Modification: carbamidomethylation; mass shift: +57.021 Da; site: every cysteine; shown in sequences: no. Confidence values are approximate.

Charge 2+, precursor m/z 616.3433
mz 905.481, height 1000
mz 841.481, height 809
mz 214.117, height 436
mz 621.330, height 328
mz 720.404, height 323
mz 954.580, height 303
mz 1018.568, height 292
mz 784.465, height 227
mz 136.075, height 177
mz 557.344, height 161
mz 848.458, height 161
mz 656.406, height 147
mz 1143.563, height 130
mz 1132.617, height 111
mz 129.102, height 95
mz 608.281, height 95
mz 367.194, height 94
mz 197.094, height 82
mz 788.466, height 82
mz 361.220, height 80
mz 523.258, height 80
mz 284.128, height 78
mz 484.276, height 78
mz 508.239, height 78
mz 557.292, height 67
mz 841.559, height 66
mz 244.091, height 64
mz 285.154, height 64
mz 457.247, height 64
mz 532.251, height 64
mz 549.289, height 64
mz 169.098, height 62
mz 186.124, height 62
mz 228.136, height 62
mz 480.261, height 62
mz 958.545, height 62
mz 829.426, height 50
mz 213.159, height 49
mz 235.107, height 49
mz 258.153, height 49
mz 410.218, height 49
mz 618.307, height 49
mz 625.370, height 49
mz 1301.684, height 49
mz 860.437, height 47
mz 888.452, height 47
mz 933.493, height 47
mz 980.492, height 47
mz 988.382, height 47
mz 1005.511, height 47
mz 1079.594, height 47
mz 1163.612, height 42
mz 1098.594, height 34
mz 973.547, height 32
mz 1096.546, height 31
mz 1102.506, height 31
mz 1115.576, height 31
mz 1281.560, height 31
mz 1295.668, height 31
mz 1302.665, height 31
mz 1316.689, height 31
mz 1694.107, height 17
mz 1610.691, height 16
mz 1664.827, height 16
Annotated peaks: 361.220 [y(3) +SVR], 621.330 [y(5) +IM(+15.99)], 720.404 [y(6) +V], 848.458 [y(7) +Q], 905.481 [y(8) +G], 1018.568 [y(9) +I], 1132.617 [y(10) +N], 214.117 [b(2) +VN], 656.406 [y(6)-CH4SO], 784.465 [y(7)-CH4SO], 841.481 [y(8)-CH4SO], 888.452 [y(8)-NH3], 1115.576 [y(10)-NH3], 197.094 [b(2)-NH3], 367.194 [b(4)-NH3], 186.124 [a(2)], 213.159 [internal VI], 285.154 [internal NIG]
Ranking:
1. VNIGQVIM(+15.99)SVR, probability 99%
Calculated monoisotopic mass: 1230.6754 Da; Mass error: -2.8 ppm; Intensity explained: 59%; Bonds covered: 7 of 10; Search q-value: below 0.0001; Measured neutral mass: 1230.672 Da

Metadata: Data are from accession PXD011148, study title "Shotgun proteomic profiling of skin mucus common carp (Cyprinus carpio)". The sample was sourced from Cyprinus carpio. Sample conditions: material: skin mucus; treatment: non-exposed control; group: non-exposed control. Cleaved with trypsin. Mass spectrometer used: TripleTOF 5600.